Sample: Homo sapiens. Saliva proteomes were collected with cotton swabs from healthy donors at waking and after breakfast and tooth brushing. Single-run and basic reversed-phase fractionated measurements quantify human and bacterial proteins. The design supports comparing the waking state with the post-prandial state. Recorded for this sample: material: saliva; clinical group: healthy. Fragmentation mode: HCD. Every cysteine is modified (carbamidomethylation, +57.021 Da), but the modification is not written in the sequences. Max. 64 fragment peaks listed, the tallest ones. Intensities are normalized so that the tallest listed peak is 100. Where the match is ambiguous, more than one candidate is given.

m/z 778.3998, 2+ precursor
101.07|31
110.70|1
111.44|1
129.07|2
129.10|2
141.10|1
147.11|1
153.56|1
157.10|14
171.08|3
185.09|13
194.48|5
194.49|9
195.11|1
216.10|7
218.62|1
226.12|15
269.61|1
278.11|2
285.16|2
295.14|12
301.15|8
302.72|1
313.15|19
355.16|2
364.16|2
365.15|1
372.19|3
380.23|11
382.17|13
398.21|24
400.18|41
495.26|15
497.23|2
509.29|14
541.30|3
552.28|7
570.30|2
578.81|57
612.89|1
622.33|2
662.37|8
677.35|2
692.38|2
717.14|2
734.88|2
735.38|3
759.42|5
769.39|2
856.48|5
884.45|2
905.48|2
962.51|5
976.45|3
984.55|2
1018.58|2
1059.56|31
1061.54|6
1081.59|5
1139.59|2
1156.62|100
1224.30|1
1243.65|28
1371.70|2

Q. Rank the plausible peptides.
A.
1. SPQSPPGKPQGPPPQG (near certain)

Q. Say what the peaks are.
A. y3 (301.15), y4 (398.21), y5 (495.26), y6 (552.28), y9 (905.48), y10 (962.51), y11 (1059.56), y12 (1156.62), y12++ (578.81), y13 (1243.65), y13++ (622.33), y14 (1371.70), y15++ (734.88), b2 (185.09), b3 (313.15), b4 (400.18), b5 (497.23), b11 (1061.54), y12-NH3 (1139.59), y12-NH3++ (570.30), y14-H2O++ (677.35), b3-H2O (295.14), b4-H2O (382.17), a2 (157.10), a3 (285.16), a4 (372.19), int(PP) (195.11), int(QS) (216.10), int(PQ) (226.12), int(PPGK) (380.23), imm. Q (101.07), y15++ iso1 (735.38)

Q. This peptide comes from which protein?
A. Basic salivary proline-rich protein 1 (PRB1, P04280), residues 272 to 287.